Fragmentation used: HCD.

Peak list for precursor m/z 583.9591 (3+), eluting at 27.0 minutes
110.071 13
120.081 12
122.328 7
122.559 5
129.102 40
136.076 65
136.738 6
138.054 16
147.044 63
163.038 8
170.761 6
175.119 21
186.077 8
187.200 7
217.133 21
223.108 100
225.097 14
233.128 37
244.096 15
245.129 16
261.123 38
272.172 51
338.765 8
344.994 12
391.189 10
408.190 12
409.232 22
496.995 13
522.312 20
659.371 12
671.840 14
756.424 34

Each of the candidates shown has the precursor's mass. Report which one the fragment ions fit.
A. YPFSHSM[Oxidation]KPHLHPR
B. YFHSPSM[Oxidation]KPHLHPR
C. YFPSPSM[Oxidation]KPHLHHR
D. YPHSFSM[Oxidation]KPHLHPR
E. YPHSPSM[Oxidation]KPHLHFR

The answer is YPFSHSM[Oxidation]KPHLHPR, option A. How many b and y ions match? 9 for A, 6 for B, 3 for C, 7 for D and 2 for E.

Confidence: 0.99
Interpreted peaks: 175.119 = y1; 272.172 = y2; 409.232 = y3; 522.312 = y4; 659.371 = y5; 756.424 = y6; 671.840 = y11(2+); 261.123 = b2; 408.190 = b3; 233.128 = a2; 217.133 = PF-CO internal; 225.097 = SH internal; 245.129 = PF internal; 110.071 = immonium H; 120.081 = immonium F; 136.076 = immonium Y